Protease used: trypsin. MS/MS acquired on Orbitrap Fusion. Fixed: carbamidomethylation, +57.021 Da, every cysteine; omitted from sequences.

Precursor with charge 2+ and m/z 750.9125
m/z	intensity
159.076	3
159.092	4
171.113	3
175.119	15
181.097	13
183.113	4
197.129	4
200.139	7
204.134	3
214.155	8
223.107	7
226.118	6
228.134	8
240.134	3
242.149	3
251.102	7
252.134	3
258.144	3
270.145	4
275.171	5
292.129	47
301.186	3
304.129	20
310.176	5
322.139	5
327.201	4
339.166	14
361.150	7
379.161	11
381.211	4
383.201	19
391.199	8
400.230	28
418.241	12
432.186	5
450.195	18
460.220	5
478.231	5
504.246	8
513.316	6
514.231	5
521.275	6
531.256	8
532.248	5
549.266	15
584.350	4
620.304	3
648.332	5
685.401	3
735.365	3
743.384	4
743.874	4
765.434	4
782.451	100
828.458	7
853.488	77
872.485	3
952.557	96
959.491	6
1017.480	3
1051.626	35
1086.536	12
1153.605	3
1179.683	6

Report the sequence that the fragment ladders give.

Neutral mass 1499.810 Da (precursor m/z 750.9125, 2+).

y ladder from the C-terminus, baseline water + proton = 19.018:
y1 175.119: +156.101 = R
y3 400.230: +225.111 = a gap, perhaps P + Q
y4 513.316: +113.086 = L/I
y5 584.350: +71.034 = A
y6 685.401: +101.051 = T
y7 782.451: +97.050 = P
y8 853.488: +71.037 = A
y9 952.557: +99.069 = V
y10 1051.626: +99.069 = V
y11 1179.683: +128.057 = Q
MH+ minus the last y ion: 321.13 = a gap (residues unknown)

b series, read from the N-terminus, beginning at a proton (1.007):
b2 159.076: +158.069 = a gap, perhaps A + S, or G + T
b3 322.139: +163.063 = Y
b4 450.195: +128.056 = Q
b5 549.266: +99.071 = V
b6 648.332: +99.066 = V

That gives {158.069}YQVVAPTAL{225.111}R; these steps do not settle the rest. Each L may be isoleucine.

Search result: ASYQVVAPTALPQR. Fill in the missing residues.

The gap of 158.069 is AS, calculated 158.069.
The gap of 225.111 is PQ, calculated 225.111.
Its calculated mass is 1499.810 Da, and the precursor gives 1499.810.

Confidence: secure, 99%
Fragment ions:
175.119 → y1
400.230 → y3
513.316 → y4
584.350 → y5
685.401 → y6
782.451 → y7
853.488 → y8
952.557 → y9
1051.626 → y10
1179.683 → y11
159.076 → b2
322.139 → b3
450.195 → b4
549.266 → b5
648.332 → b6
383.201 → y3-17
418.241 → y8-18(2+)
304.129 → b3-18
432.186 → b4-18
531.256 → b5-18
521.275 → a5
171.113 → int(VA)
200.139 → int(QV-28)
223.107 → int(SY-28)
226.118 → int(PQ)
228.134 → int(QV)
251.102 → int(SY)
252.134 → int(APT-18)
270.145 → int(APT)
292.129 → int(YQ)
327.201 → int(QVV)
361.150 → int(SYQ-18)
379.161 → int(SYQ)
391.199 → int(YQV)
478.231 → int(SYQV)